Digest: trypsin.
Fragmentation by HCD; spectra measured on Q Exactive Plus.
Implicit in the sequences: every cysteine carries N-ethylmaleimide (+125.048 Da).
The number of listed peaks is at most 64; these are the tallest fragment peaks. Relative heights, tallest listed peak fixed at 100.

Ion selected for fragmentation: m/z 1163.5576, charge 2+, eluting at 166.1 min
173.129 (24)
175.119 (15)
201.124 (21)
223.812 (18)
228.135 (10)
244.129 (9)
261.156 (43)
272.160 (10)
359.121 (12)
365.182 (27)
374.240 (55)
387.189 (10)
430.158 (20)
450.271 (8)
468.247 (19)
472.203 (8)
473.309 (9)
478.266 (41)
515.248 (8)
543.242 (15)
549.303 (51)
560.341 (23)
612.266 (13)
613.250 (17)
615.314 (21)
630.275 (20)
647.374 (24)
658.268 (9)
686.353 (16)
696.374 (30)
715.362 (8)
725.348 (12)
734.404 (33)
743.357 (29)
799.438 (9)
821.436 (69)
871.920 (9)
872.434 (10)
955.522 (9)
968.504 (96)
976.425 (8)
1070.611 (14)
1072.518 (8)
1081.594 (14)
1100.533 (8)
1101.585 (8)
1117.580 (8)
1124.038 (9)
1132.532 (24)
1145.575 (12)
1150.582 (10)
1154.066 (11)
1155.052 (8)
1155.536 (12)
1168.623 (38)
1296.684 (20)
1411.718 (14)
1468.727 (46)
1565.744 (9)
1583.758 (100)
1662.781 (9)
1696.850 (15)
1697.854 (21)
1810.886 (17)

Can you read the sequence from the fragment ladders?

Precursor at m/z 1163.5576 and 2+, hence neutral mass 2325.101 Da.

Starting from water plus a proton (19.018), the y series reads from the C-terminus:
y2 261.156: +242.138 = a gap that fits E + L/I, or K + N (order open)
y3 374.240: +113.084 = L/I
y4 473.309: +99.069 = V
y5 560.341: +87.032 = S
y6 647.374: +87.033 = S
y7 734.404: +87.030 = S
y8 821.436: +87.032 = S
y9 968.504: +147.068 = F
y10 1081.594: +113.090 = L/I
y11 1168.623: +87.029 = S
y12 1296.684: +128.061 = Q
y13 1411.718: +115.034 = D
y14 1468.727: +57.009 = G
y15 1583.758: +115.031 = D
y16 1696.850: +113.092 = L/I
y17 1810.886: +114.036 = N
Delta mass, final y ion to intact peptide (MH+): 515.22 = residues not identified by this step

Take a proton (1.007) as the start and read the b series from the N-terminus:
b2 201.124: +200.117 = a gap that fits L/I + S, or T + V (order open)
b3 272.160: +71.036 = A
b4 387.189: +115.029 = D
b6 630.275: +243.086 = a gap that fits D + Q, or E + N, or G + W (order open)
b7 743.357: +113.082 = L/I

Across the two ladders, b 387.189 to the complement of y 1810.886: 129.04 = E

Result: [gap 200.117]ADENLDGDQSLFSSSSVL[gap 242.138], incomplete where a mass is shown. Each L may be isoleucine.

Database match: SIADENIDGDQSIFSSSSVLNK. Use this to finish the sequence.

200.117 Da is SI, whose residues add up to 200.116.
242.138 Da is NK, whose residues add up to 242.138.
The whole peptide comes to 2325.097 Da, against 2325.101 measured.

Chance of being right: 99%
Annotation:
a2 173.129
b2 201.124
internal NI 228.135
y2-NH3 244.129
y2 261.156
b3 272.160
internal DEN 359.121
y3 374.240
b4 387.189
internal ADEN 430.158
internal DENI 472.203
y4 473.309
y5 560.341
b6-H2O 612.266
b6-NH3 613.250
b6 630.275
y6 647.374
a7 715.362
b7-H2O 725.348
y7 734.404
b7 743.357
y8 821.436
y9 968.504
y10 1081.594
precursor-NH3 2+ 1155.052
y11 1168.623
y12 1296.684
y13 1411.718
y14 1468.727
y15-H2O 1565.744
y15 1583.758
y16 1696.850
y16 isotope 1697.854
y17 1810.886